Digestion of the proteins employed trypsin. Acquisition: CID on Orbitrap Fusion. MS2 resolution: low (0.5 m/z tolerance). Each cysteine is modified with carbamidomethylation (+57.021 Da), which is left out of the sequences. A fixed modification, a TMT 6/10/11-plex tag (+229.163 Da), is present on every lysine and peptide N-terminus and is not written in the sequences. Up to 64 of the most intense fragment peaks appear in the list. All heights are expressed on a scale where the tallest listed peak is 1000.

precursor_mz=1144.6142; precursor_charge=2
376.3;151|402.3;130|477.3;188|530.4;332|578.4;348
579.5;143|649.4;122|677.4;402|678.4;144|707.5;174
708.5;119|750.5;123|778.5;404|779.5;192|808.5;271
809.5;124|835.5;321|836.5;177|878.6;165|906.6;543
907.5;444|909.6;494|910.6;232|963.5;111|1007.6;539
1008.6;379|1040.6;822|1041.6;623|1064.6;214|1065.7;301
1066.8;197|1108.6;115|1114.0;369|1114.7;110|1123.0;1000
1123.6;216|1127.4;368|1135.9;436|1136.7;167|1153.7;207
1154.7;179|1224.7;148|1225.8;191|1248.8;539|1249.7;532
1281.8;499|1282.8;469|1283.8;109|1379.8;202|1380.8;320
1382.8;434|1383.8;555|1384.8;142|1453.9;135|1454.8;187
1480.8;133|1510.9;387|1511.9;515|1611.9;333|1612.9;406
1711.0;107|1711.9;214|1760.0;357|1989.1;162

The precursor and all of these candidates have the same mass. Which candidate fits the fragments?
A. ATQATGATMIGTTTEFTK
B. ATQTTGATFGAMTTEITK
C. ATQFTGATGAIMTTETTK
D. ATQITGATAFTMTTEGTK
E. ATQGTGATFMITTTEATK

C, that is, ATQFTGATGAIMTTETTK. b and y ions matched in the spectrum: 5 for A, 8 for B, 27 for C, 5 for D and 10 for E.

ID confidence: confident, 99%
Assignments: 376.3 = y1; 402.3 = b2; 477.3 = y2; 530.4 = b3; 578.4 = y3; 579.5 = y3 isotope; 649.4 = a4; 677.4 = b4; 678.4 = b4 isotope; 707.5 = y4; 750.5 = a5; 778.5 = b5; 779.5 = b5 isotope; 808.5 = y5; 809.5 = y5 isotope; 835.5 = b6; 836.5 = b6 isotope; 878.6 = a7; 906.6 = b7; 909.6 = y6; 910.6 = y6 isotope; 1007.6 = b8; 1008.6 = b8 isotope; 1040.6 = y7; 1041.6 = y7 isotope; 1064.6 = b9; 1135.9 = precursor-H2O++; 1153.7 = y8; 1154.7 = y8 isotope; 1224.7 = y9; 1248.8 = b11; 1249.7 = b11 isotope; 1281.8 = y10; 1282.8 = y10 isotope; 1379.8 = b12; 1382.8 = y11; 1453.9 = y12; 1480.8 = b13; 1510.9 = y13; 1611.9 = y14; 1612.9 = y14 isotope; 1711.0 = b15